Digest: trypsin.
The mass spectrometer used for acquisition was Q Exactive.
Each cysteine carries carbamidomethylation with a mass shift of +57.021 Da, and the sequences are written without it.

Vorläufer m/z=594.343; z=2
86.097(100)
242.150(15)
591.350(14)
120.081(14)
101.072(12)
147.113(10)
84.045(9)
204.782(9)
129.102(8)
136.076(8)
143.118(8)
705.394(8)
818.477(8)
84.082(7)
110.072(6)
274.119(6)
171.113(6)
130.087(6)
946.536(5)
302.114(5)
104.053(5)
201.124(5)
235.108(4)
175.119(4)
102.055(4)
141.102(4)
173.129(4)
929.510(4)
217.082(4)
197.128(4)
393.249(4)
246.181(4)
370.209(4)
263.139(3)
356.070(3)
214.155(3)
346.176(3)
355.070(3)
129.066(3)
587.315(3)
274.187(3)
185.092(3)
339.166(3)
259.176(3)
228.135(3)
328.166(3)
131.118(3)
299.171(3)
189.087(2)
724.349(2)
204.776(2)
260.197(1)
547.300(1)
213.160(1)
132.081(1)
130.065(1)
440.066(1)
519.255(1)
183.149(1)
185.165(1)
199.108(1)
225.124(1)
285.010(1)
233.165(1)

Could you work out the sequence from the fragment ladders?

Since the precursor at m/z 594.343 has charge 2+, its neutral mass is 1186.671 Da.

Starting from water plus a proton (19.018), the y series reads from the C-terminus:
y1 147.113: +128.095 = K
y2 246.181: +99.068 = V
y3 393.249: +147.068 = F
y5 591.350: +198.101 = tentatively P + T, order unknown
y6 705.394: +114.044 = N
y7 818.477: +113.083 = L/I
y8 946.536: +128.059 = Q
Last y ion to whole peptide (MH+): 241.14 = tentatively L/I + Q, order unknown

b ladder from the N-terminus, baseline proton = 1.007:
b? 129.066: +128.059 = tentatively Q, or A + G, order unknown
b? 242.150: +113.084 = L/I
b? 370.209: +128.059 = Q

What the steps support is (128.059 Da)LQLN(198.101 Da)FVK; they leave the rest open. Any L could be I.

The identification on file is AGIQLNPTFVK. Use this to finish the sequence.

AG weighs 128.059, for the gap of 128.059.
PT weighs 198.100, for the gap of 198.101.
Calculated mass 1186.671 Da; observed 1186.671 Da.

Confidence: very high
Annotation: imm(Q-NH3) = 84.045, imm(K-NH3) = 84.082, imm(L/I) = 86.097, a2 = 101.072, imm(F) = 120.081, b2 = 129.066, y1-H2O = 129.102, y1-NH3 = 130.087, internal GI-CO = 143.118, y1 = 147.113, internal GI = 171.113, internal PT = 199.108, a3 = 214.155, internal LN = 228.135, b3 = 242.150, y2 = 246.181, internal GIQ = 299.171, internal PTF-H2O = 328.166, internal PTF = 346.176, b4 = 370.209, y3 = 393.249, y5 = 591.350, y6 = 705.394, y7 = 818.477, y8-NH3 = 929.510, y8 = 946.536